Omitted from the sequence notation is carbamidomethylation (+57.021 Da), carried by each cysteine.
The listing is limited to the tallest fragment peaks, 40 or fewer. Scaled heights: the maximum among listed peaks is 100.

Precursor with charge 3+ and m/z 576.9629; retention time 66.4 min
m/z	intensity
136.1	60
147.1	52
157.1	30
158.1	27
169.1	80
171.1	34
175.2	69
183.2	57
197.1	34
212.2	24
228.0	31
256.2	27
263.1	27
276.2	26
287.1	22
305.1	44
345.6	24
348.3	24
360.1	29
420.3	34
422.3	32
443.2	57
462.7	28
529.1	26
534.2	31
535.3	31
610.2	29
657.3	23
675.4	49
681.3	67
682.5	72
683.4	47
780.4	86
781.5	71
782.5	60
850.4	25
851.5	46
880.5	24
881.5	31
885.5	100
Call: LNSHQQAAVVFNCLK (0.99)
Mods: only the fixed ones
Elemental formula: C75H121N23O22S
Calculated monoisotopic mass: 1727.8777 Da
Precursor mass error: -6.3 ppm
Bonds covered: 7 of 14
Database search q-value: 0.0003
Precursor neutral mass: 1727.867 Da
Residues whose order the peaks leave open: L1-N2, S3-A8, C13-L14
Annotated peaks:
y1 147.1
b2 228.0
a3 287.1
y3 420.3
y4 534.2
y5 681.3
y6 780.4
b8 850.4

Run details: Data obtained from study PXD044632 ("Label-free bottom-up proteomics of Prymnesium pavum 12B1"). Material from Prymnesium parvum was analysed. Conditions of this sample: strain: 12B1; material: lyophilized cell pellet; extract: tryptic peptides (urea/SDS lysate). Digestion protease: trypsin. Instrument used: Orbitrap Fusion. Fragmentation used: HCD. The fragment scans are low resolution (about ±0.5 m/z).